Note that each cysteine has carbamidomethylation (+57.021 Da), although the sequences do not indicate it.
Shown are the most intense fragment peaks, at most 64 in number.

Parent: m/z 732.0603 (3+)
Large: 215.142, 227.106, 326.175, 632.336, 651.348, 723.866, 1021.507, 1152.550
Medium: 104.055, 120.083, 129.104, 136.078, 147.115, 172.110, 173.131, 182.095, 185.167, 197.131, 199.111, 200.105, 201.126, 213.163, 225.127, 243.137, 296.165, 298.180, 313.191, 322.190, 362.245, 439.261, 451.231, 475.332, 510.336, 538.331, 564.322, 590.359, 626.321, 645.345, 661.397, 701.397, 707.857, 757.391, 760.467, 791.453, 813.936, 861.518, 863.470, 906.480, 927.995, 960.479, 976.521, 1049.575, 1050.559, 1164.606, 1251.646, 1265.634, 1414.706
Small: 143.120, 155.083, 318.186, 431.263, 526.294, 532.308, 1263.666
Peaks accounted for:
y1: 147.115
y3: 362.245
y4: 475.332
y5: 590.359
y6: 661.397
y7: 760.467
y8: 861.518
y8^2+: 431.263
y10: 1049.575
y11: 1164.606
y12: 1251.646
y12^2+: 626.321
y13: 1414.706
y13^2+: 707.857
y14^2+: 757.391
y15^2+: 813.936
y16^2+: 863.470
y17^2+: 927.995
y18^2+: 976.521
y18^3+: 651.348
b2: 243.137
y1-H2O: 129.104
b2-H2O: 225.127
b4-H2O: 451.231
a2: 215.142
int(PEV): 326.175
int(LPEV): 439.261
int(PEVLV): 538.331
int(PEVLVY): 701.397
Imm-M: 104.055
Imm-Y: 136.078
Rank 1: ELPEVLVYSDGMTVADISKK
Certainty: uncertain
Other candidates: ELPEVLVYSDGMTVADLSKK, uncertain
Mass alone cannot separate the I and L versions.
Further peaks fit a co-eluting peptide: QAIMDDNLLEFR/2 at m/z 732.87, with b2 200.105, b3 313.191, y2 322.190, y4 564.322, y6 791.453, y7 906.480, y8 1021.507, y9 1152.550, y10 1265.634

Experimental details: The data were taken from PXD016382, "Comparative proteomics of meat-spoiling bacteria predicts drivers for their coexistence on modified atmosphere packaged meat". The sample: material: bacterial cells; medium: meat simulation medium; time: exponential growth phase. Cleaved with trypsin. Run on Q Exactive HF-X, fragmented with HCD.